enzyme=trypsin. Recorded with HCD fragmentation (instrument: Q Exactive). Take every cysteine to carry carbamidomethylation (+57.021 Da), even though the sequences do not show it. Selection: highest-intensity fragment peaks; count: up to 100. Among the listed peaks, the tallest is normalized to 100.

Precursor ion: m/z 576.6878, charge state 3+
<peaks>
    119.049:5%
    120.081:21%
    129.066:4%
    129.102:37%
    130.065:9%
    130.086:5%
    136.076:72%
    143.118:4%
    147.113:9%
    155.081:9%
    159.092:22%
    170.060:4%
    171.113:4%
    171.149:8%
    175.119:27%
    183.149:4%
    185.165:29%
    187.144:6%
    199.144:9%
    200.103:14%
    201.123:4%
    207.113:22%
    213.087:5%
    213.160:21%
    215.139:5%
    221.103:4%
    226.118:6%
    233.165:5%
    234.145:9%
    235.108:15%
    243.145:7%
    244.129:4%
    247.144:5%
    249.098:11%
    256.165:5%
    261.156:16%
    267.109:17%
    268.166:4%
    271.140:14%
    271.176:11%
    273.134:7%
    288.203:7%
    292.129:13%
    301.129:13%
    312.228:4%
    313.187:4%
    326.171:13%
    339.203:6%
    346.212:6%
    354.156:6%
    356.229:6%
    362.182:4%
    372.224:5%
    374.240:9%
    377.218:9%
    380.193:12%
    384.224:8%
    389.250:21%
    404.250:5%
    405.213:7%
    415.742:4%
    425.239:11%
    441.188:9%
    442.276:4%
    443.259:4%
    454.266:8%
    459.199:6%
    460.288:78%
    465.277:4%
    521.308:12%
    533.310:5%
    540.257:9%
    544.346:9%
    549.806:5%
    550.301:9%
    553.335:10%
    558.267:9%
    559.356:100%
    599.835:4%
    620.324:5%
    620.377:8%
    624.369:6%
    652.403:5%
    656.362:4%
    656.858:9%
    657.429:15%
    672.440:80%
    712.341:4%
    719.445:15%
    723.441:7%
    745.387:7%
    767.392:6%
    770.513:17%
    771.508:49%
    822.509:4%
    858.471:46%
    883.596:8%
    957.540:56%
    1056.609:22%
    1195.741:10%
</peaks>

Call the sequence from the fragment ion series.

The precursor has m/z 576.6878 and charge 3+, which gives a neutral mass of 1727.042 Da.

Here is the y series, read from the C-terminus and starting from water plus a proton (19.018):
y1 175.119: +156.101 = R
y2 288.203: +113.084 = L/I
y3 389.250: +101.047 = T
y4 460.288: +71.038 = A
y5 559.356: +99.068 = V
y6 672.440: +113.084 = L/I
y7 771.508: +99.068 = V
y(n) 1195.741: +424.233 = a gap that this step does not resolve
Between the last y ion and the whole peptide (MH+): 532.31 = a gap that this step does not resolve

Series: b; read from: N-terminus; start: a proton (1.007):
b2 235.108: +234.101 = possibly A + Y, or F + S, or H + P (order not shown)
b3 292.129: +57.021 = G
b4 405.213: +113.084 = L/I
b5 533.310: +128.097 = K
b7 745.387: +212.077 = possibly D + P (order not shown)
b8 858.471: +113.084 = L/I
b9 957.540: +99.069 = V
b10 1056.609: +99.069 = V

That gives <234.101>GLK<212.077>LVVLVATLR; these steps do not settle the rest. L = Leu or Ile.

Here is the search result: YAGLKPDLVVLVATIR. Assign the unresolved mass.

YA accounts for the 234.101 gap (calc. 234.100).
PD accounts for the 212.077 gap (calc. 212.080).
Its calculated mass is 1727.035 Da, and the precursor gives 1727.042.

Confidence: 99%
Annotated peaks:
129.066	int(AG)
136.076	imm. Y
143.118	int(GL-CO)
171.113	int(GL)
171.149	int(VV-CO)
175.119	y1
185.165	int(LV-CO)
187.144	int(TI-CO)
199.144	int(VV)
207.113	a2
213.087	int(PD)
213.160	int(LV)
215.139	int(TI)
235.108	b2
271.176	y2-NH3
288.203	y2
292.129	b3
312.228	int(LVV)
326.171	int(PDL)
372.224	y3-NH3
377.218	a4
389.250	y3
405.213	b4
425.239	int(PDLV)
442.276	y4-H2O
443.259	y4-NH3
454.266	int(LKPD)
460.288	y4
533.310	b5
559.356	y5
672.440	y6
745.387	b7
771.508	y7
858.471	b8
957.540	b9
1056.609	b10
1195.741	y11